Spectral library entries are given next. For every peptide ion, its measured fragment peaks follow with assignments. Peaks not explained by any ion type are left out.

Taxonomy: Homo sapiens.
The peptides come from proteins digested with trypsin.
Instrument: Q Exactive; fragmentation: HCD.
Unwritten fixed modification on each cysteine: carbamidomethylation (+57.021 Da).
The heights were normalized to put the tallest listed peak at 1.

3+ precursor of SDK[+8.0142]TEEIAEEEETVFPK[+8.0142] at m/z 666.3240
[1186.566, 0.04] [y10] [1115.526, 0.07] [y9] [1097.517, 0.05] [y9-H2O] [1011.463, 0.05] [b9] [986.489, 0.13] [y8]
[968.479, 0.04] [y8-H2O] [882.425, 0.08] [b8] [864.410, 0.03] [b8-H2O] [857.447, 0.14] [y7] [839.439, 0.04] [y7-H2O]
[811.389, 0.19] [b7] [793.376, 0.04] [b7-H2O] [728.404, 0.16] [y6] [698.305, 0.38] [b6] [599.361, 0.19] [y5]
[569.263, 0.07] [b5] [551.253, 0.05] [b5-H2O] [498.315, 0.08] [y4] [496.247, 0.05] [int K[+8.0142]TEE] [473.224, 0.03] [int TEEI]
[440.223, 0.06] [b4] [422.210, 0.05] [b4-H2O] [399.247, 0.56] [y3] [388.132, 0.03] [int EEE] [370.124, 0.06] [int EEE-H2O]
[360.139, 0.14] [int TEE] [349.657, 0.03] [b6++] [342.129, 0.10] [int TEE-H2O] [339.173, 0.06] [b3] [330.166, 0.03] [int ETV]
[330.128, 0.04] [int AEE] [321.164, 0.04] [b3-H2O] [312.154, 0.05] [int ETV-H2O] [259.092, 0.21] [int EE] [252.179, 1.00] [y2]
[245.128, 0.05] [int FP] [241.081, 0.25] [int EE-H2O] [234.169, 0.17] [y2-H2O] [231.097, 0.15] [int TE] [217.133, 0.04] [int FP-CO]
[213.086, 0.12] [int TE-H2O] [203.102, 0.03] [int TE-CO] [203.066, 0.04] [b2] [201.124, 0.07] [int TV] [201.086, 0.21] [int AE]
[185.127, 0.06] [int IA] [175.071, 0.03] [a2] [173.128, 0.04] [int TV-CO] [173.091, 0.14] [int AE-CO] [157.133, 0.04] [int IA-CO]
[155.127, 0.27] [y1] [137.116, 0.36] [y1-H2O] [120.081, 0.18] [immonium F] [102.055, 0.59] [immonium E]
How sure: 0.99

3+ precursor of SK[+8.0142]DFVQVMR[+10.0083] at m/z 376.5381
[585.311, 0.06] [b5] [557.314, 0.04] [a5] [543.294, 0.46] [y4] [526.267, 0.72] [y4-NH3] [498.279, 0.03] [int K[+8.0142]DFV]
[486.242, 0.33] [b4] [468.230, 0.05] [b4-H2O] [458.248, 0.12] [a4] [415.235, 0.76] [y3] [399.210, 0.06] [int K[+8.0142]DF]
[362.171, 0.04] [int DFV] [339.175, 0.26] [b3] [321.164, 0.20] [b3-H2O] [316.167, 0.58] [y2] [263.102, 0.14] [int DF]
[252.143, 0.04] [int K[+8.0142]D] [235.107, 0.21] [int DF-CO] [231.115, 0.05] [int VM] [228.134, 0.07] [int VQ] [224.148, 0.19] [b2]
[206.139, 0.06] [b2-H2O] [203.121, 0.14] [int VM-CO] [200.139, 0.10] [int VQ-CO] [185.127, 1.00] [y1] [167.117, 0.04] [y1-H2O]
[120.081, 0.57] [immonium F] [104.053, 0.34] [immonium M] [101.071, 0.36] [immonium Q]
How sure: 0.99

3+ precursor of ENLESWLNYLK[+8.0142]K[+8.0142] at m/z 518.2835
[1196.663, 0.07] [y9] [1067.618, 0.24] [y8] [980.587, 0.13] [y7] [794.509, 0.82] [y6] [777.489, 0.10] [y6-NH3]
[681.425, 0.75] [y5] [664.397, 0.14] [y5-NH3] [598.835, 0.04] [y9++] [589.830, 0.21] [y9-H2O++] [567.383, 0.31] [y4]
[534.314, 0.17] [y8++] [504.282, 0.07] [int LNYL] [490.798, 0.10] [y7++] [482.285, 0.08] [y7-NH3++] [414.212, 0.05] [int WLN]
[404.319, 0.26] [y3] [403.160, 0.05] [int ESW] [397.759, 0.07] [y6++] [391.197, 0.47] [int LNY] [387.200, 0.04] [int SWL]
[385.149, 0.16] [int ESW-H2O] [341.217, 0.04] [y5++] [340.152, 0.05] [b3-NH3] [339.168, 0.17] [b3-H2O] [330.166, 0.05] [int LES]
[312.155, 0.05] [int LES-H2O] [300.169, 0.05] [int WL] [291.235, 0.53] [y2] [278.113, 0.22] [int NY] [274.118, 0.52] [int SW]
[273.226, 0.12] [y2-H2O] [272.176, 0.10] [int WL-CO] [250.200, 0.22] [int LK[+8.0142]] [250.118, 0.18] [int NY-CO] [246.123, 0.65] [int SW-CO]
[244.092, 0.19] [b2] [243.133, 0.20] [int LE] [228.134, 0.25] [int NL] [227.066, 0.05] [b2-NH3] [226.082, 0.47] [b2-H2O]
[217.082, 0.06] [int ES] [216.098, 0.05] [a2] [215.139, 0.30] [int LE-CO] [200.139, 0.15] [int NL-CO] [199.071, 0.28] [int ES-H2O]
[189.087, 0.07] [int ES-CO] [159.091, 1.00] [immonium W] [155.127, 0.36] [y1] [137.116, 0.86] [y1-H2O] [136.076, 0.21] [immonium Y]
[102.055, 0.50] [a1]
How sure: 0.99

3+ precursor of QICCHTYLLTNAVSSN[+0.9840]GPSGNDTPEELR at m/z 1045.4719
[1560.668, 0.32] [y15] [1475.665, 0.09] [b12] [1473.646, 0.09] [y14] [1387.602, 0.28] [b11-NH3] [1386.593, 0.28] [y13]
[1271.583, 0.41] [y12] [1214.555, 0.44] [y11] [1189.534, 0.23] [b9] [1076.458, 0.23] [b8] [1059.436, 0.23] [b8-NH3]
[1030.473, 0.38] [y9] [973.453, 0.11] [y8] [963.378, 0.09] [b7] [859.420, 0.12] [y7] [744.391, 0.69] [y6]
[738.336, 0.28] [b12++] [737.330, 0.09] [y14++] [729.832, 0.44] [b12-NH3++] [729.328, 0.37] [b12-H2O++] [693.814, 0.37] [y13++]
[645.804, 0.09] [b10++] [643.338, 1.00] [y5] [637.288, 0.30] [b10-NH3++] [636.799, 0.13] [b10-H2O++] [627.790, 0.23] [y12-NH3++]
[607.786, 0.36] [y11++] [595.278, 0.09] [b9++] [586.767, 0.08] [b9-NH3++] [539.241, 0.09] [b8++ 13C] [538.737, 0.08] [b8++]
[473.190, 0.08] [b7-H2O++] [417.247, 0.13] [y3] [329.181, 0.07] [int LTN] [288.203, 0.53] [y2] [287.136, 0.23] [int TNA]
[285.156, 0.22] [int NAV] [258.146, 0.08] [int AVS] [242.150, 0.21] [b2] [216.097, 0.12] [int TN] [214.154, 0.45] [a2]
[186.087, 0.11] [int NA] [175.119, 0.38] [y1] [158.093, 0.11] [y1-NH3] [136.076, 0.13] [immonium Y] [110.072, 0.13] [immonium H]
[101.072, 0.35] [a1]
How sure: 0.98

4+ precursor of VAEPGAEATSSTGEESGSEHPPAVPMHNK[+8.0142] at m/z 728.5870
[998.529, 0.54] [y9] [905.913, 0.19] [y17++] [877.397, 0.06] [y16++] [812.881, 0.14] [y15++] [748.860, 0.16] [y14++ 13C]
[748.360, 0.16] [y14++] [725.345, 0.09] [b8] [704.846, 0.09] [y13++] [654.306, 0.13] [b7] [634.320, 0.52] [y5]
[527.247, 0.08] [int PGAEAT] [525.264, 0.09] [b6] [499.771, 0.17] [y9++] [426.198, 0.19] [int PGAEA] [406.227, 0.20] [y3]
[355.160, 0.25] [int AEPG] [329.144, 0.07] [int GAEA] [300.154, 0.25] [b3] [282.143, 0.16] [b3-H2O] [269.169, 0.23] [y2]
[258.107, 0.09] [int GAE] [226.118, 0.14] [int PGA] [171.112, 0.84] [b2] [155.127, 0.34] [y1] [143.118, 0.53] [a2]
[137.116, 0.28] [y1-H2O] [110.071, 1.00] [immonium H] [102.055, 0.31] [immonium E]
How sure: 0.99